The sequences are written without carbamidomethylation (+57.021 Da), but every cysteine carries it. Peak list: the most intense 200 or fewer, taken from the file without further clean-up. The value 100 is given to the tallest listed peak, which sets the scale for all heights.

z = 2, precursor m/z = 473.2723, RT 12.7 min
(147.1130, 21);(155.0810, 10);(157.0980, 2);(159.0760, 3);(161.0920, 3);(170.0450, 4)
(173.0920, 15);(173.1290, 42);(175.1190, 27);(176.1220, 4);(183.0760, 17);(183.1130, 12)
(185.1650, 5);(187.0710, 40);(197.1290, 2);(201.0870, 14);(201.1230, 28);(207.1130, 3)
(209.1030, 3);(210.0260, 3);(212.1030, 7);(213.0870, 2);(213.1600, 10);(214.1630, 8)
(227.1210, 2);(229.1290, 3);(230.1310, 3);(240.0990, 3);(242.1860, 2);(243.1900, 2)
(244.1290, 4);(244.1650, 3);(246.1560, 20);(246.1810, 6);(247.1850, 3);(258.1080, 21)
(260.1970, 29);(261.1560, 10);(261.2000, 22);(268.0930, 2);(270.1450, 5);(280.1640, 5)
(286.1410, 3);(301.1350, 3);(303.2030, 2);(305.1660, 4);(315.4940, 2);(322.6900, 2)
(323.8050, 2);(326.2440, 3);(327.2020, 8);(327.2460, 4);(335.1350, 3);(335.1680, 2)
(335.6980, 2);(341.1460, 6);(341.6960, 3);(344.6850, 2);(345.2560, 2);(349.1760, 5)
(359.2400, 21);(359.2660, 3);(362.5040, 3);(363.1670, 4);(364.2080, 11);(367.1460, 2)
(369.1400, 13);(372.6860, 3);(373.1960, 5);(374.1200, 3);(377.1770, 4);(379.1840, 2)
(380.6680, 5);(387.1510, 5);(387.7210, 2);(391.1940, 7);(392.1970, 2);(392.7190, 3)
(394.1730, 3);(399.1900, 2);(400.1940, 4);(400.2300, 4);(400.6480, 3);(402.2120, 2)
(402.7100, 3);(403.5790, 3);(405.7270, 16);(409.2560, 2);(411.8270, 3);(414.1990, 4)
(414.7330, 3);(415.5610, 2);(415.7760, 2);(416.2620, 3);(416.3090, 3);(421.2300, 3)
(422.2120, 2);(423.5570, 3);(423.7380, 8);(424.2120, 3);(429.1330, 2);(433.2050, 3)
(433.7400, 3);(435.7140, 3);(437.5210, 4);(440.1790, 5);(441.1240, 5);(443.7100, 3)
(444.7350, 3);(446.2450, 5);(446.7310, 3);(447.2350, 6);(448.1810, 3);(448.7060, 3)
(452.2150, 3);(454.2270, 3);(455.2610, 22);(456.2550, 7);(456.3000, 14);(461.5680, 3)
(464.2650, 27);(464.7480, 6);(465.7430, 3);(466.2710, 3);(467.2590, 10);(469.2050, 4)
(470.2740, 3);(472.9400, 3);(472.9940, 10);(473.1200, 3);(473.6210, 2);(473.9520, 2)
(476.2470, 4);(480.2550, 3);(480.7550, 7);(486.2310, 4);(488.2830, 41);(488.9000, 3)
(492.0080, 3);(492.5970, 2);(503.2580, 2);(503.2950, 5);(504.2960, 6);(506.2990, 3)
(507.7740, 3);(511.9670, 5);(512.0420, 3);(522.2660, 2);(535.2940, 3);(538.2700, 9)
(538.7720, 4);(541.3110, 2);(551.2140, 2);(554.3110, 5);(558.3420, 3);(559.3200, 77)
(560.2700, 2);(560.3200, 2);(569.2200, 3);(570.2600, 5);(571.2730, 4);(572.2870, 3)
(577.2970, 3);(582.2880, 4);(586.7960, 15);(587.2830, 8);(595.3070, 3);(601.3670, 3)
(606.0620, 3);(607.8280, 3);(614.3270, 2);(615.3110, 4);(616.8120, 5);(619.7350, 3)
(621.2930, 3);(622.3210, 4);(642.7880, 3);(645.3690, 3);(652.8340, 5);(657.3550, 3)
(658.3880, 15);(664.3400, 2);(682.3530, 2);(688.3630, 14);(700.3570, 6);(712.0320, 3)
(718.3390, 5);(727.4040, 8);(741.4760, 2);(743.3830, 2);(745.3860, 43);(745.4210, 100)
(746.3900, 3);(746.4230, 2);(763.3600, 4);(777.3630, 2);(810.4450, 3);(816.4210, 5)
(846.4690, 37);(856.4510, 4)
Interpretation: VTSGQNVIK, 99%
Precursor mass error: +1.0 ppm
Bonds covered: 7 of 8
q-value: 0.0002
Protein: Peptidyl-prolyl cis-trans isomerase (TGME49_230520, A0A125YLU4)
Position in protein: 204-212
Protein's organism: Toxoplasma gondii
Neutral mass: 944.530 Da
Order not shown by the fragments: Q5-N6
Labelled peaks:
147.11 y1 +K
260.20 y2 +I
359.27 y3 +V
601.37 y5 +QN
658.39 y6 +G
745.42 y7 +S
846.47 y8 +T
423.74 y8^2
201.12 b2 +VT
587.28 b6
242.19 y2-18
727.40 y7-18
364.21 y7-18^2
414.73 y8-18^2
183.11 b2-18
270.15 b3-18
173.13 a2
464.27 parent-18^2
327.20 NVI internal
455.26 QNVI internal
746.42 y7 13C

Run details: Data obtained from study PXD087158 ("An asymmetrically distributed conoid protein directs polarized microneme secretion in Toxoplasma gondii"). The analysed material came from Toxoplasma gondii ME49. The peptides come from proteins digested with trypsin.